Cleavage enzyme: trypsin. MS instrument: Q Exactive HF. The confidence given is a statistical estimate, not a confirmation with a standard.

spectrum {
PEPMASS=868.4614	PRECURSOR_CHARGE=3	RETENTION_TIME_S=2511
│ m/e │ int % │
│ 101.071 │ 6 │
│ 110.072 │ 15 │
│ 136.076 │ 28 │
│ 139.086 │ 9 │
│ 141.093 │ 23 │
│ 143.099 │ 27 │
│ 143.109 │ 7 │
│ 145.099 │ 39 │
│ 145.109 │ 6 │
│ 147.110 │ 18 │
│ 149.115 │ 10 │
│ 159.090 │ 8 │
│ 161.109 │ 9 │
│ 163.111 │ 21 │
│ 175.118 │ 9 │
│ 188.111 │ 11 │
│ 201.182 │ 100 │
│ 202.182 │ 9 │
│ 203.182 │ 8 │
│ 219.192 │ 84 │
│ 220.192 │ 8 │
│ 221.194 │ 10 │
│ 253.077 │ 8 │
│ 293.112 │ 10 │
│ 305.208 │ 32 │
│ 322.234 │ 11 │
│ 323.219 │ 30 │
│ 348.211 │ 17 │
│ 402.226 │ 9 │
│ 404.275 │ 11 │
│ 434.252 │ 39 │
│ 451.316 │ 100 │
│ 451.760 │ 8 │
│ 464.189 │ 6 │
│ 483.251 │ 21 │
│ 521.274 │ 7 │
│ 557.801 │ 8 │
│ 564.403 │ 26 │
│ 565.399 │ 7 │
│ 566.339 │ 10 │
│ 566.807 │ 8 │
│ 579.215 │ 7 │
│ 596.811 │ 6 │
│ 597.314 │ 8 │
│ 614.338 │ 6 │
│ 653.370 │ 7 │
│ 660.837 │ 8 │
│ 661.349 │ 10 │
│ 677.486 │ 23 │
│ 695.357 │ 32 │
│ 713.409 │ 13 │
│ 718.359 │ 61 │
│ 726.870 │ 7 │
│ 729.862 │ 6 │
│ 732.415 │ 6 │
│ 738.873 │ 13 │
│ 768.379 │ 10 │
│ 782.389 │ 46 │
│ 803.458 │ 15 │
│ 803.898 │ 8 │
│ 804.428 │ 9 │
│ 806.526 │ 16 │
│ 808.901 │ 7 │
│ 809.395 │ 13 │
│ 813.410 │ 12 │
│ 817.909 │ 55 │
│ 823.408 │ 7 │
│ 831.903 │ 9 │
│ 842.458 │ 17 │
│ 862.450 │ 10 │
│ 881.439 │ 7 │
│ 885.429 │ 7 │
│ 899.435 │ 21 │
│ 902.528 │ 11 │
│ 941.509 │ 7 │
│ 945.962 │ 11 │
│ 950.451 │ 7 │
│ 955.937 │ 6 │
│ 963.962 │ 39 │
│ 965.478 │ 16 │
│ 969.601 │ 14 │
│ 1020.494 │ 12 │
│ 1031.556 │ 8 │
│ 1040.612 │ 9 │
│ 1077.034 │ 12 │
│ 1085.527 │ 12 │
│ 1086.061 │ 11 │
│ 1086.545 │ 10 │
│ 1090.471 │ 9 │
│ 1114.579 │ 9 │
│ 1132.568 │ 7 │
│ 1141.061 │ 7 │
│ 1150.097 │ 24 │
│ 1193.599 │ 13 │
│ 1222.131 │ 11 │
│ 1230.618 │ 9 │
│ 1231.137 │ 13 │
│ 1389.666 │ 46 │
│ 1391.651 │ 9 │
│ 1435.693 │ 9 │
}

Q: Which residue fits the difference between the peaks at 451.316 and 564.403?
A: The gap comes to 113.087. The residue that fits is leucine or isoleucine (L/I), residue mass 113.084.

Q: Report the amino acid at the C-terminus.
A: K = lysine.

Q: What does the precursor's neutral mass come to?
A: 2602.362 Da, the result of (m/z minus 1.00728) times 3.

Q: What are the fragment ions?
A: y1 +K[iTRAQ8plex] = 451.316, y2 +L = 564.403, y3 +L = 677.486, y4 +E = 806.526, y5 +Y = 969.601, y6 +A = 1040.612, b1 +[iTRAQ8plex]-E = 434.252, b2 +Y = 597.314, b5²⁺ +RPD = 483.251, b7²⁺ +LN = 596.811, b8²⁺ +Q = 660.837, b9 +D = 1435.693, b9²⁺ = 718.359, b10²⁺ +Q = 782.389, b11²⁺ +A = 817.909, b12²⁺ +Y = 899.435, b13²⁺ +E = 963.962, b14²⁺ +L = 1020.494, b15²⁺ +L = 1077.034, b11-H2O²⁺ = 808.901, b11-NH3²⁺ = 809.395, p-H2O³⁺ = 862.450, imm(Q) = 101.071, imm(Y) = 136.076

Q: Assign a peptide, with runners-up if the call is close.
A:
1. [iTRAQ8plex]-EYRPDLNQDQAYELLK[iTRAQ8plex] - 90%